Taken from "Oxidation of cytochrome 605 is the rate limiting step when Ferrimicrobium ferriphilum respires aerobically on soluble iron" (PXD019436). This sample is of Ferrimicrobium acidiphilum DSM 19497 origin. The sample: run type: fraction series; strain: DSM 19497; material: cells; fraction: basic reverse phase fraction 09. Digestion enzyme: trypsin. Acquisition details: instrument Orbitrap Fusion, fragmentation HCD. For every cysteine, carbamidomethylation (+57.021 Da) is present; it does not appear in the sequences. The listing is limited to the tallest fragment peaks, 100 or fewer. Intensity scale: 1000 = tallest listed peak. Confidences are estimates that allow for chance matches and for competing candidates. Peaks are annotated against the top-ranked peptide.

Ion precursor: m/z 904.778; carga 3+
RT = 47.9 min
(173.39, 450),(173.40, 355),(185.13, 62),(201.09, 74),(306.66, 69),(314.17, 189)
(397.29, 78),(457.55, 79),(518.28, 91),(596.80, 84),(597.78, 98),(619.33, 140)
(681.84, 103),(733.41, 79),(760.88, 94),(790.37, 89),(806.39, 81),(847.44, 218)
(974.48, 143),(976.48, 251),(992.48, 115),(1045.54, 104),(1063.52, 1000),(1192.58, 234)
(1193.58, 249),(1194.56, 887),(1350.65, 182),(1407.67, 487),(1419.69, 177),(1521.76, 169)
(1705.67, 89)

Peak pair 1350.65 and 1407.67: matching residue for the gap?
Between the peaks lies a gap of 57.02, matching glycine (G), for which the residue mass is 57.02.

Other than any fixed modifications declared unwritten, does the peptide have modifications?
None to report.

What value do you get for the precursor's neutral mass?
2711.312 Da, found by subtracting 1.00728 from the m/z and multiplying the difference by 3.

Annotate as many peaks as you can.
m/z 1063.52: b10
m/z 1194.56: y10
m/z 1407.67: y13
m/z 976.48: y8
m/z 1193.58: b11 13C
m/z 1192.58: b11
m/z 847.44: y7
m/z 314.17: b3
m/z 1350.65: y12
m/z 1419.69: b14
m/z 974.48: b9-H2O
m/z 619.33: y5
m/z 992.48: b9
m/z 597.78: y10^2
m/z 760.88: y14^2
m/z 518.28: y4
m/z 806.39: b7
m/z 201.09: int AE
m/z 185.13: b2

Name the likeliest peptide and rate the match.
{"LAEIYDTSVAELGGVMSEDLTEELK": 0.99}

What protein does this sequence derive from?
Bacterial proteasome activator (FEAC_21080, A0A0D8FSK4), residues 68 to 92.